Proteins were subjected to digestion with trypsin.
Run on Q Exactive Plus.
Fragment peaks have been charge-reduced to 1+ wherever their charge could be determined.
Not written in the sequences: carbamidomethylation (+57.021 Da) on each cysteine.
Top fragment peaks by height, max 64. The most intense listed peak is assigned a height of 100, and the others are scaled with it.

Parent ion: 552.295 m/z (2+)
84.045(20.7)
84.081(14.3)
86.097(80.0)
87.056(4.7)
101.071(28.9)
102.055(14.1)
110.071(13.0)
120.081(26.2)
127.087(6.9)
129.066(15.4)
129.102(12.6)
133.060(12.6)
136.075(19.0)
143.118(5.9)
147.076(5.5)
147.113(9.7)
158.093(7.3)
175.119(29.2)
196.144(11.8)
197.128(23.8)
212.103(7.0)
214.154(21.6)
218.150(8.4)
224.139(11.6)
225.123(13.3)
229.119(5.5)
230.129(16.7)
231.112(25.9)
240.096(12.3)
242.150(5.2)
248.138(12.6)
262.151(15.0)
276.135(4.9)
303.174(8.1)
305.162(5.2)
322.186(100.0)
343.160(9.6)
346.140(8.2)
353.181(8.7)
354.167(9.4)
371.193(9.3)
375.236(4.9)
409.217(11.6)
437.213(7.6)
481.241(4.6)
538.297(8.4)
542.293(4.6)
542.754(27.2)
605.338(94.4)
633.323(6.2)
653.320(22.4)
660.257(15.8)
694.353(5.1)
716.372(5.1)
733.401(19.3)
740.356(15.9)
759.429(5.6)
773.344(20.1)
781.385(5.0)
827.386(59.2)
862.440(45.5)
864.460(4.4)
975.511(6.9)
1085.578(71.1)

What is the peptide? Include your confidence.
QLEQPVFSR
Chance of being right: 99%
Runners-up: nothing close

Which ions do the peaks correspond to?
605.34 = y5; 86.10 = L/I immonium; 862.44 = y7; 175.12 = y1; 101.07 = a1; 120.08 = F immonium; 197.13 = internal PV; 214.15 = a2; 84.05 = E-H2O immonium; 733.40 = y6; 262.15 = y2; 102.06 = E immonium; 225.12 = b2-NH3; 409.22 = y3; 224.14 = b2-H2O; 354.17 = b3-NH3; 371.19 = b3; 353.18 = b3-H2O; 303.17 = y5 2+; 158.09 = y1-NH3; 975.51 = y8; 242.15 = b2; 716.37 = y6-NH3; 481.24 = b4-H2O